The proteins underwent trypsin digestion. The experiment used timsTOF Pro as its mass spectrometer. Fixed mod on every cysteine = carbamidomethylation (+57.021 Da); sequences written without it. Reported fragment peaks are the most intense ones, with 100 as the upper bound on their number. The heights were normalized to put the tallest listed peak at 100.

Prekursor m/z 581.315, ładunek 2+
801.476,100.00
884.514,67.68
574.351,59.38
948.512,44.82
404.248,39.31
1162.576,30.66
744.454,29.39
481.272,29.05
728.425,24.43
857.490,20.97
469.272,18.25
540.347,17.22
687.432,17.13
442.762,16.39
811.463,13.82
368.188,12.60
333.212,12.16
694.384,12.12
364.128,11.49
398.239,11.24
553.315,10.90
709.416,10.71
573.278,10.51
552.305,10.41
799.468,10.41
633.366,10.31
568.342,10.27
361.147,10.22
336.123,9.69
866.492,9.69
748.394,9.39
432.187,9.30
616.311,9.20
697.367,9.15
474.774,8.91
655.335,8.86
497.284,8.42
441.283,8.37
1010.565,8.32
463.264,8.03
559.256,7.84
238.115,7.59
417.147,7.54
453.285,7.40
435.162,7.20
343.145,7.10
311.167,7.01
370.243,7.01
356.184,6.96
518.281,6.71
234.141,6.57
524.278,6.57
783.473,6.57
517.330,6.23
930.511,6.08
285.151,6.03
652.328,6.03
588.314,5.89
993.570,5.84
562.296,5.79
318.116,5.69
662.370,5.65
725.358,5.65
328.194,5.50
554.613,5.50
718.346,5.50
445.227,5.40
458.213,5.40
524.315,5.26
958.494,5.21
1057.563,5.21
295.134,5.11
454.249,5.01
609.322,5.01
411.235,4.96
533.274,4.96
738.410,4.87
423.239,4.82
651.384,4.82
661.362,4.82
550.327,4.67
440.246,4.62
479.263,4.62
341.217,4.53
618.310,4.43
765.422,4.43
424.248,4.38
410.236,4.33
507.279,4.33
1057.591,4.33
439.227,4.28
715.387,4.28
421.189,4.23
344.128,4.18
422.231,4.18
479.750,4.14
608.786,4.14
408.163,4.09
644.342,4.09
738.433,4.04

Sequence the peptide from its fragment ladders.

In neutral form, the 2+ precursor at m/z 581.315 has a mass of 1160.615 Da.

y ions: C-terminus first, starting mass water plus a proton (19.018):
y2 234.141: +215.123 = perhaps K + S (order unknown)
y3 333.212: +99.071 = V
y4 404.248: +71.036 = A
y5 517.330: +113.082 = L/I
y6 574.351: +57.021 = G
y7 687.432: +113.081 = L/I
y8 744.454: +57.022 = G
y9 801.476: +57.022 = G
y10 948.512: +147.036 = M(+15.99)
Remaining mass between the last y ion and MH+: 213.11 = perhaps G + R, or N + V (order unknown)

Together the steps give [213.11 Da]M[Oxidation]GGLGLAV[215.123 Da], with each open stretch written as its mass. L is written for L/I.

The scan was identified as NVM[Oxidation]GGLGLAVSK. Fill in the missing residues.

- NV: calculated 213.111, observed 213.11
- SK: calculated 215.127, observed 215.123
Calculated mass 1160.622 Da; observed 1160.615 Da.

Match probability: 99%
Explained peaks: y2 at 234.14, internal-GGLG at 285.15, y3 at 333.21, internal-GLGL at 341.22, b3-H2O at 343.15, b3-NH3 at 344.13, b3 at 361.15, y4 at 404.25, y5 at 517.33, b6-CH4SO at 524.28, y6 at 574.35, y7 at 687.43, b8-CH4SO at 694.38, y8 at 744.45, b9-CH4SO at 765.42, y9-H2O at 783.47, y9 at 801.48, y10-CH4SO at 884.51, y10-H2O at 930.51, y10 at 948.51